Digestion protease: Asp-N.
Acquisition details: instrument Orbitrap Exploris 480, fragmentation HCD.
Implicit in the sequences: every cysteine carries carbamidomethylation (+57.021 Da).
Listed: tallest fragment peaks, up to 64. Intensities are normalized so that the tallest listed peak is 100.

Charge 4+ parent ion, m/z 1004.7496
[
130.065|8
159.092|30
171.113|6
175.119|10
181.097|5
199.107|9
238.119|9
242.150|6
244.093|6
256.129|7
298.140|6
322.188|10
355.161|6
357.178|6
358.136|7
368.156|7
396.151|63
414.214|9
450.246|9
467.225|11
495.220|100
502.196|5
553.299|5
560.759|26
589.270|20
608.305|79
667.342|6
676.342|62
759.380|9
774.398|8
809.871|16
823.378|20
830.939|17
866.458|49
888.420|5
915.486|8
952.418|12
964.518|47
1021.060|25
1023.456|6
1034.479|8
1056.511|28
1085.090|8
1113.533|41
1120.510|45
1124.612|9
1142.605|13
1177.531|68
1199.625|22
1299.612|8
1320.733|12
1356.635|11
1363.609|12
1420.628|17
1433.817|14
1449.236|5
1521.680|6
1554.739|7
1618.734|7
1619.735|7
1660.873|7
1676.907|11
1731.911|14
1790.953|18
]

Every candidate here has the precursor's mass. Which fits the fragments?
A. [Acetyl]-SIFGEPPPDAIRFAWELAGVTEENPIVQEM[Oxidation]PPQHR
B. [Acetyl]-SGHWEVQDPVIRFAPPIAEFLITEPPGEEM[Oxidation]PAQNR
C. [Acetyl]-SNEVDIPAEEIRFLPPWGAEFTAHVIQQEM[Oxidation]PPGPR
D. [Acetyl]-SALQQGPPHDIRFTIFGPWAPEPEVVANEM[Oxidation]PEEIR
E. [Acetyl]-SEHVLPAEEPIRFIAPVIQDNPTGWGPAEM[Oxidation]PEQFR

E ([Acetyl]-SEHVLPAEEPIRFIAPVIQDNPTGWGPAEM[Oxidation]PEQFR).

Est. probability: 99%
Assigned peaks: 159.092 is Imm-W | 171.113 is internal-PT-CO | 175.119 is y1 | 181.097 is internal-PT-H2O | 199.107 is internal-PT | 238.119 is internal-PTG-H2O | 242.150 is internal-IQ | 244.093 is internal-QD | 256.129 is internal-PTG | 298.140 is internal-PAE | 322.188 is y2 | 355.161 is internal-PEQ | 357.178 is internal-IQD | 358.136 is internal-QDN | 368.156 is a3 | 396.151 is b3 | 450.246 is y3 | 467.225 is a4 | 495.220 is b4 | 502.196 is internal-M[Oxidation]PEQ | 553.299 is internal-PVIQD | 560.759 is y9^2 | 589.270 is y10^2 | 608.305 is b5 | 667.342 is internal-PVIQDN | 676.342 is y5 | 759.380 is y6-CH4SO | 774.398 is b13^2 | 809.871 is y14^2 | 823.378 is y6 | 830.939 is b14^2 | 866.458 is b15^2 | 888.420 is y7-CH4SO | 952.418 is y7 | 964.518 is b17^2 | 1021.060 is b18^2 | 1023.456 is y8 | 1034.479 is b9 | 1056.511 is y9-CH4SO | 1085.090 is b19^2 | 1113.533 is y10-CH4SO | 1120.510 is y9 | 1142.605 is b20^2 | 1177.531 is y10 | 1199.625 is b21^2 | 1299.612 is y11-CH4SO | 1356.635 is y12-CH4SO | 1363.609 is y11 | 1420.628 is y12 | 1521.680 is y13 | 1554.739 is y14-CH4SO | 1618.734 is y14 | 1619.735 is y14+i | 1660.873 is b14 | 1731.911 is b15